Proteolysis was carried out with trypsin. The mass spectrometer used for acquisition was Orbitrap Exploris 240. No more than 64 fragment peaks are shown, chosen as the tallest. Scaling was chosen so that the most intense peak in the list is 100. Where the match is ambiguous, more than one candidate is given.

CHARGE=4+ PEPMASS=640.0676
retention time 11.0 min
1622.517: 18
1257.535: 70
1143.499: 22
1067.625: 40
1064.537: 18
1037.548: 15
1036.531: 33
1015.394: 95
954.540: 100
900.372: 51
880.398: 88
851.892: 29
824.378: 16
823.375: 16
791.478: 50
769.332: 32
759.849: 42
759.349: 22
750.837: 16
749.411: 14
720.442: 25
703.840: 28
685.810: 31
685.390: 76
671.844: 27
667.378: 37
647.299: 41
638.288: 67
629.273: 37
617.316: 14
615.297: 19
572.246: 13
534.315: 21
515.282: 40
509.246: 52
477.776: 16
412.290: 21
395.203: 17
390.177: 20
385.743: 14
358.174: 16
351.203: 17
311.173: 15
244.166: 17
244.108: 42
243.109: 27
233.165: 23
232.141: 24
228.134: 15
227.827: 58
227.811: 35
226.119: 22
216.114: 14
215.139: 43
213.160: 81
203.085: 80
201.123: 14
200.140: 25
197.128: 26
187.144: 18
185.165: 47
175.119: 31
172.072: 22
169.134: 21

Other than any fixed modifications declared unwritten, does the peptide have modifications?
The answer is no.

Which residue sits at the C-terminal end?
Residue: arginine (R).

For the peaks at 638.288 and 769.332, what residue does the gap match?
A gap of 131.044 fits methionine (M), residue mass 131.040.

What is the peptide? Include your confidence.
GIKIEGSIGGGAFINKDMMENYGR
Reliability: 99%

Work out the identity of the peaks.
internal GGG at 172.072 | y1 at 175.119 | internal IGG at 228.134 | y2 at 232.141 | internal GGGA at 243.109 | internal NKD at 358.174 | y3 at 395.203 | b4 at 412.290 | y4 at 509.246 | y9^2 at 572.246 | y10^2 at 629.273 | y5 at 638.288 | b7-H2O at 667.378 | b7 at 685.390 | y11^2 at 685.810 | y12-NH3^2 at 750.837 | y12^2 at 759.349 | y6 at 769.332 | y14^2 at 823.375 | y15^2 at 851.892 | y16^2 at 880.398 | y7 at 900.372 | y8 at 1015.394 | y9 at 1143.499 | y10 at 1257.535

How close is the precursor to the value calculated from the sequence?
The deviation from the calculated m/z of 640.0689 is -2.0 ppm.

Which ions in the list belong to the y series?
y1, y2, y3, y4, y5, y6, y7, y8, y9, y10, y11, y12, y14, y15 and y16.

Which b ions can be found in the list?
b4 and b7.